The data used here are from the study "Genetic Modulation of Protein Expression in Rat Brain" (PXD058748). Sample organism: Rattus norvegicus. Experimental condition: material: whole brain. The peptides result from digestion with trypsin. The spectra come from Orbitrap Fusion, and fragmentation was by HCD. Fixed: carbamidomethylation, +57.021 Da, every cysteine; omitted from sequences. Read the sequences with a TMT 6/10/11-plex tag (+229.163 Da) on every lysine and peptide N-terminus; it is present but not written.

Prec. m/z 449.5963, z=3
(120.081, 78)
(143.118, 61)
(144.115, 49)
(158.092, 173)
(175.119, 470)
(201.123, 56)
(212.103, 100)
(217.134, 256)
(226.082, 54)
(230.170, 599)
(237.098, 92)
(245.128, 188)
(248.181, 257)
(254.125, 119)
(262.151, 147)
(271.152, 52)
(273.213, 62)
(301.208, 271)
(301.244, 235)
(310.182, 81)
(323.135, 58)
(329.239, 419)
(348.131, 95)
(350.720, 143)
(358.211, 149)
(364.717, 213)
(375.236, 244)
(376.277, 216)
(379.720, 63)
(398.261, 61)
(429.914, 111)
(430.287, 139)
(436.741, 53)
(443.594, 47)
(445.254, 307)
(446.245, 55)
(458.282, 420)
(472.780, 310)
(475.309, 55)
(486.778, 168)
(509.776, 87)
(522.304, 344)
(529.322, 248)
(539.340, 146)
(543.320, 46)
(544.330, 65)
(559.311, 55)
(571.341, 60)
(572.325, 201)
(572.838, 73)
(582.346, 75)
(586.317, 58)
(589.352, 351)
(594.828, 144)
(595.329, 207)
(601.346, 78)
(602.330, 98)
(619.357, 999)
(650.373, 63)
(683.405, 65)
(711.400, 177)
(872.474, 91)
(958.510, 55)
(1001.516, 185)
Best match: VENRPFLSR
Match probability: 0.99
Modified residues: only the fixed ones; Calculated mass: 1345.7669 Da; Precursor error: +0.1 ppm; Matched intensity: 62%; Bond coverage: 8 of 8; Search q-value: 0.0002; Organism: Rattus norvegicus; Neutral mass: 1345.767 Da; Order not fixed by the main ion series: none
Identified fragments:
120.08 → imm(F)
158.09 → y1-NH3
175.12 → y1
201.12 → internal LS
230.17 → intact tag
245.13 → y2-NH3
262.15 → y2
271.15 → internal NR
301.24 → a1
310.18 → y5(2+)
329.24 → b1
358.21 → y3-NH3
364.72 → b4(2+)
375.24 → y3
379.72 → y6-NH3(2+)
430.29 → a2
436.74 → y7-NH3(2+)
443.59 → precursor-H2O(3+)
445.25 → y7(2+)
458.28 → b2
486.78 → b6(2+)
509.78 → y8(2+)
522.30 → y4
543.32 → b7(2+)
544.33 → a3
572.33 → b3
601.35 → y5-H2O
602.33 → y5-NH3
619.36 → y5
711.40 → b4-NH3
872.47 → y7-NH3
1001.52 → y8-NH3